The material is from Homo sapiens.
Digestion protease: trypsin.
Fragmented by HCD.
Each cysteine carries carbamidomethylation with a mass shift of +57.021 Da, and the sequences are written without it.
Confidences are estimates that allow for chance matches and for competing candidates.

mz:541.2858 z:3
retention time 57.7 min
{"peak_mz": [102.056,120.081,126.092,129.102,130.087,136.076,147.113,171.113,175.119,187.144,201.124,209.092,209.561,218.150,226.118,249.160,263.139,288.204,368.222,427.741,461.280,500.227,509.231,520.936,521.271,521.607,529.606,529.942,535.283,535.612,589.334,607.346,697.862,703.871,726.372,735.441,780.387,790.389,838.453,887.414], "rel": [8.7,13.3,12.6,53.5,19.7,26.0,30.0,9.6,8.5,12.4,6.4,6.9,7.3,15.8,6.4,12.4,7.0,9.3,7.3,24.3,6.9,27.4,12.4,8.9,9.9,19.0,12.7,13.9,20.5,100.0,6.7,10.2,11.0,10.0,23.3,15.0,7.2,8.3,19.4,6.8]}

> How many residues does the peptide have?
Its length is 14 residues.

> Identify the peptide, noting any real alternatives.
(ac)-KGSEQESVKEFLAK (confident, 99%)

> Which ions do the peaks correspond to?
ion	m/z
precursor-NH3+++	535.612
y1-H2O	129.102
y1	147.113
y13++	726.372
precursor-H2O+++	535.283
y1-NH3	130.087
y2	218.150
y6	735.441
imm F	120.081
y12++	697.862
y5	607.346
b1	171.113
imm E	102.056
y6++	368.222
b8	887.414
y5-H2O	589.334
y2-NH3	201.124